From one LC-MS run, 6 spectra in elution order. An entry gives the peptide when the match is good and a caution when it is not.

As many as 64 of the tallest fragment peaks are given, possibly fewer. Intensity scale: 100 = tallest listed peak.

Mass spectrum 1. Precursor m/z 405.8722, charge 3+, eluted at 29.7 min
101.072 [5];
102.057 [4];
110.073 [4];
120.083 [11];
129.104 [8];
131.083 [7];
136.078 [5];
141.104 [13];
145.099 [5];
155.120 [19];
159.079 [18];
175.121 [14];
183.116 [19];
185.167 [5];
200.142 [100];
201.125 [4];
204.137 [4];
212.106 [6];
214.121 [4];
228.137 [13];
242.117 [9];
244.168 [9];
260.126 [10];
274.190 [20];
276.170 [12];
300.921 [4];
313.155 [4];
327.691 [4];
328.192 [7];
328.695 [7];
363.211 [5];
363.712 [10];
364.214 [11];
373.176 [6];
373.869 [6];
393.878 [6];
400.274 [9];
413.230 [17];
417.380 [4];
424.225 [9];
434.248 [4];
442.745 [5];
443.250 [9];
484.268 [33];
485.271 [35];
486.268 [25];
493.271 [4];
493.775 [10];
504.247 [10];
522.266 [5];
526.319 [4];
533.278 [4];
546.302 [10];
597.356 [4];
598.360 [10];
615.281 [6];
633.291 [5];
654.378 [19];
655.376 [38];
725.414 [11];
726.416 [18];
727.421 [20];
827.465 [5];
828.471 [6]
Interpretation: DKELPEDDVR
Confidence: 90%
Cleavages seen: 5 of 9
Fragment assignments:
- y2, 274.190
- y1, 175.121
- y4, 504.247
- y5-18, 615.281
- b3, 373.176
- y5, 633.291
- E immonium, 102.057

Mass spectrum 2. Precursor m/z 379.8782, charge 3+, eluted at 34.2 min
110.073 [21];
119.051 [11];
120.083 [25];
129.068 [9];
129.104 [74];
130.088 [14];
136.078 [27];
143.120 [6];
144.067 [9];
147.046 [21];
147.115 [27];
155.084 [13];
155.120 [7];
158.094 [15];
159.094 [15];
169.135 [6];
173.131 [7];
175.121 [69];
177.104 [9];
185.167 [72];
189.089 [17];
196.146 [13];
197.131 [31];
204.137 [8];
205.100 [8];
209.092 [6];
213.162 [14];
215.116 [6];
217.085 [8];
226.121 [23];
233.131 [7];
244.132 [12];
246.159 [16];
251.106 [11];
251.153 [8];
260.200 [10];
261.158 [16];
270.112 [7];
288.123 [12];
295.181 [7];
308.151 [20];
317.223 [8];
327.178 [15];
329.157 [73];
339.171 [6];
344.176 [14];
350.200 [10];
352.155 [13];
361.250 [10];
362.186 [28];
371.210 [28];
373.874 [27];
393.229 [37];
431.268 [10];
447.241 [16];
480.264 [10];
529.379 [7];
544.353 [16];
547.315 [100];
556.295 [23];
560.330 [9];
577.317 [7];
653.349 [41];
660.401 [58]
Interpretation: QIDKPYFAR
Confidence: 99%
Cleavages seen: 5 of 8
Fragment assignments:
- y1, 175.121
- y5, 653.349
- y3, 393.229
- precursor-18(3+), 373.874
- Y immonium, 136.078
- F immonium, 120.083
- y4, 556.295
- y2, 246.159
- y1-17, 158.094
- y5(2+), 327.178
- b3-18, 339.171

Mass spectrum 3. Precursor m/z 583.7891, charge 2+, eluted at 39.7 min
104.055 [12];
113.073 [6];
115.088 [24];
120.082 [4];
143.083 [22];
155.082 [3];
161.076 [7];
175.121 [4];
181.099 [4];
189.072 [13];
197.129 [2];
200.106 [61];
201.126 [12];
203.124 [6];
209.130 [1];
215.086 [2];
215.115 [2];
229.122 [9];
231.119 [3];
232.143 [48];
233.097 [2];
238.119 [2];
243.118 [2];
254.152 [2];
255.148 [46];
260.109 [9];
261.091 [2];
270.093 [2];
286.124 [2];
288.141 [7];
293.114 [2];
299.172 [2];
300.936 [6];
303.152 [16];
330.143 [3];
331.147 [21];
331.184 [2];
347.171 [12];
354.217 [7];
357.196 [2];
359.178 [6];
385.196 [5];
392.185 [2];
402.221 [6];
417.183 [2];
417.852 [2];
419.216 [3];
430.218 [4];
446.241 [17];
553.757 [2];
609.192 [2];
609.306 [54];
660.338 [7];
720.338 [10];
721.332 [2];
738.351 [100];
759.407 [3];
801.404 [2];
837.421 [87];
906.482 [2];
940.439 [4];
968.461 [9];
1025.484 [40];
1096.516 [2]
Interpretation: EMFVSATPER
Confidence: 90%
Cleavages seen: 4 of 9
Fragment assignments:
- M immonium, 104.055
- y6, 660.338
- y1, 175.121
- F immonium, 120.082
- y7, 759.407
- a2, 233.097
- b2, 261.091
- y8, 906.482
Likely co-fragmented peptide: AAGMVEYVDGR (2+), giving b2 143.083, b3 200.106, y2 232.143, b4 331.147, y3 347.171, b5 430.218, y4 446.241, y5 609.306, y6 738.351, y7 837.421, y8 968.461, y9 1025.484, y10 1096.516

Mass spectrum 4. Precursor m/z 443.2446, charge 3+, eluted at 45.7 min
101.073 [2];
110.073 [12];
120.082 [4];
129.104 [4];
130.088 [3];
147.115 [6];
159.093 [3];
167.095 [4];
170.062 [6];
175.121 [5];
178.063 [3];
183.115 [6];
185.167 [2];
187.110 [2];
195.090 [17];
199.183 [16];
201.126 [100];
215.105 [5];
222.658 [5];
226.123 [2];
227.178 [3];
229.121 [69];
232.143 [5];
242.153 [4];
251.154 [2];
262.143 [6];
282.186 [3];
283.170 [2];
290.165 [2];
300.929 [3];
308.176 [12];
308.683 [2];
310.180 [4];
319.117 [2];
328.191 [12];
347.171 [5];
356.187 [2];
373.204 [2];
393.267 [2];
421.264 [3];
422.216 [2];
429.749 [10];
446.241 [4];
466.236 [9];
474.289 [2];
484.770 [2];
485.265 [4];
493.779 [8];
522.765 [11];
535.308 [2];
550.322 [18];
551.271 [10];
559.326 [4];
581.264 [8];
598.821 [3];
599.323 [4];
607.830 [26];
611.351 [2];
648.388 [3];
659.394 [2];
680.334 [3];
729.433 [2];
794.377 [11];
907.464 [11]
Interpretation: LLGHINVDGFDK
Confidence: 99%
Cleavages seen: 9 of 11
Fragment assignments:
- a2, 199.183
- LGH internal, 308.176
- H immonium, 110.073
- y9(2+), 522.765
- y7, 794.377
- y8, 907.464
- y10(2+), 551.271
- y4, 466.236
- y5, 581.264
- y1, 147.115
- y2, 262.143
- y1-18, 129.104
- F immonium, 120.082
- y1-17, 130.088
- b4, 421.264
- y6, 680.334
- b2, 227.178
- b6, 648.388
- a4, 393.267
- GHIN internal, 422.216

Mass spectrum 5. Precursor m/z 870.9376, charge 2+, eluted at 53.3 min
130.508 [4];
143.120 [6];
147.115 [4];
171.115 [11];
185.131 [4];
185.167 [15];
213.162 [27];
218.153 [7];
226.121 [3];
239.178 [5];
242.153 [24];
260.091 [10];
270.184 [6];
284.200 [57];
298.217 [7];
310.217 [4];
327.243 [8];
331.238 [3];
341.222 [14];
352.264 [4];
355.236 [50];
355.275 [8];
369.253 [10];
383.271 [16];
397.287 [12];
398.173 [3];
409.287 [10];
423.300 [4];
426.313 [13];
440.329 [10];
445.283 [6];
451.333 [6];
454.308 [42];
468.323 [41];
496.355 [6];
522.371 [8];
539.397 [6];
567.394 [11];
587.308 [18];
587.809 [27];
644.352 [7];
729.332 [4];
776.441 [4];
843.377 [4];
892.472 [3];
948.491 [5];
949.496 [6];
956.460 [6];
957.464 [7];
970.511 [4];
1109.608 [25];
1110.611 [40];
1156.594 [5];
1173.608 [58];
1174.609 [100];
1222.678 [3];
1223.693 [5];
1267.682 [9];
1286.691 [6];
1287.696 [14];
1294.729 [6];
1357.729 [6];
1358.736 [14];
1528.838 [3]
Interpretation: SGDVDPSLVYYIQER
Confidence: 60%
Fragment assignments:
- b3, 260.091
- y10, 1267.682
- y7, 970.511

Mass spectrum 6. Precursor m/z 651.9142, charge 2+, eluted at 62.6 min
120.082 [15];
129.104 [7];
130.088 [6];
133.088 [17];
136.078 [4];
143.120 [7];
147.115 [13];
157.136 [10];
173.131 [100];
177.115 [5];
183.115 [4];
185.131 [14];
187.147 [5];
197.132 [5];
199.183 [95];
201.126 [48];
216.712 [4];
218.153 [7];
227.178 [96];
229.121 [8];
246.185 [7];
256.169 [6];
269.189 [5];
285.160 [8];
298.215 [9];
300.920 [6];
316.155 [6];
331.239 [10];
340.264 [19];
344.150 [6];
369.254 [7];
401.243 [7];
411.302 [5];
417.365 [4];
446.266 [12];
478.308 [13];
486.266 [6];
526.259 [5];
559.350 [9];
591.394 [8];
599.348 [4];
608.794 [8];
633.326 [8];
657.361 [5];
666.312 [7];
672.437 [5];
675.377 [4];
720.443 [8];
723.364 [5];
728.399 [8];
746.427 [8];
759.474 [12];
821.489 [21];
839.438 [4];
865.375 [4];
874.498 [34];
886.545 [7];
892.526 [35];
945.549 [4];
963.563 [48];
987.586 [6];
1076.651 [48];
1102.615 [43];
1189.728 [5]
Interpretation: ILLAATELFLAK
Confidence: 99%
Cleavages seen: 11 of 11
Fragment assignments:
- b2, 227.178
- a2, 199.183
- y2-17, 201.126
- y9, 963.563
- y10, 1076.651
- y8, 892.526
- y7, 821.489
- b3, 340.264
- F immonium, 120.082
- LA internal, 185.131
- y4, 478.308
- y1, 147.115
- LA-28 internal, 157.136
- y3, 331.239
- LLA internal, 298.215
- y5, 591.394
- y6, 720.443
- y1-18, 129.104
- LLAA internal, 369.254
- y2, 218.153
- LAA internal, 256.169
- y1-17, 130.088
- y11, 1189.728
- b4, 411.302
- y9-18, 945.549

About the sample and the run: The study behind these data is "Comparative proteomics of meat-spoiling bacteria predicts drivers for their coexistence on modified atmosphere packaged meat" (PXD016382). Experimental condition: material: bacterial cells; medium: meat simulation medium; time: exponential growth phase. The protein sample was treated with trypsin for digestion. Instrument = Q Exactive HF-X; fragmentation = HCD.